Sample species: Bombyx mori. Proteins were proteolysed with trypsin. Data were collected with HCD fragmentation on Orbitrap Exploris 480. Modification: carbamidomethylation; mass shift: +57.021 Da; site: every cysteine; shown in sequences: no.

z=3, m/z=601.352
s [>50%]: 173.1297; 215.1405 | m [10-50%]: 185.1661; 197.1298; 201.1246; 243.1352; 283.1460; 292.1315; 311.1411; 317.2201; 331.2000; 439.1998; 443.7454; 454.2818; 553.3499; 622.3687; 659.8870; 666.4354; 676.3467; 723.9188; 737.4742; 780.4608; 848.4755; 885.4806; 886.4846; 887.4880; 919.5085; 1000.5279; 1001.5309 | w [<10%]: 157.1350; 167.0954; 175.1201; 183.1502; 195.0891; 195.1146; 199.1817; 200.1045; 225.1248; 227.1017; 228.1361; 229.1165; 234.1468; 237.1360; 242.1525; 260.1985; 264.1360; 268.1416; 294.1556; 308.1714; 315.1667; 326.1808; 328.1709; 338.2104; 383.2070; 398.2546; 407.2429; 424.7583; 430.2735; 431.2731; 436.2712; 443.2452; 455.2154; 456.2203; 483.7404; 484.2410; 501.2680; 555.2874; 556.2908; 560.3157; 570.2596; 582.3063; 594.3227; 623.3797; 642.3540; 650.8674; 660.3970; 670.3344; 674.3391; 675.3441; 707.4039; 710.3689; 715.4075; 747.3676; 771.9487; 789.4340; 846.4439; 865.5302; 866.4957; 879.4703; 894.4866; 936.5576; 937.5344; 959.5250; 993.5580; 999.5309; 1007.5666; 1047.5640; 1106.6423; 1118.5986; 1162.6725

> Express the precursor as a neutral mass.
Take the m/z, subtract 1.00728, multiply what remains by 3, and you get 1801.034 Da.

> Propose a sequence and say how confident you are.
ELLQRPEAQAIVHGLK
Confidence: 99%

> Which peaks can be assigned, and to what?
215.1405 = a2, 225.1248 = b2-18, 243.1352 = b2, 260.1985 = y2, 294.1556 = int(VHG), 308.1714 = int(HGL), 317.2201 = y3, 338.2104 = b3-18, 383.2070 = int(RPE), 398.2546 = int(LQR), 407.2429 = int(IVHG), 424.7583 = y8-17^2, 436.2712 = y4-18, 454.2818 = y4, 553.3499 = y5, 622.3687 = b5-18, 659.8870 = y12^2, 666.4354 = y6, 715.4075 = y13-17^2, 723.9188 = y13^2, 737.4742 = y7, 771.9487 = y14-17^2, 780.4608 = y14^2, 848.4755 = b7-18, 865.5302 = y8, 919.5085 = b8-18, 936.5576 = y9, 1047.5640 = b9-18, 1118.5986 = b10-18, 1162.6725 = y11

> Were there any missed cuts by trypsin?
None were missed.

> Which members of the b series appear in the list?
b2.

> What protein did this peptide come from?
Eukaryotic translation initiation factor 4E transporter-like (A0A8R2QZT8), residues 681 to 696.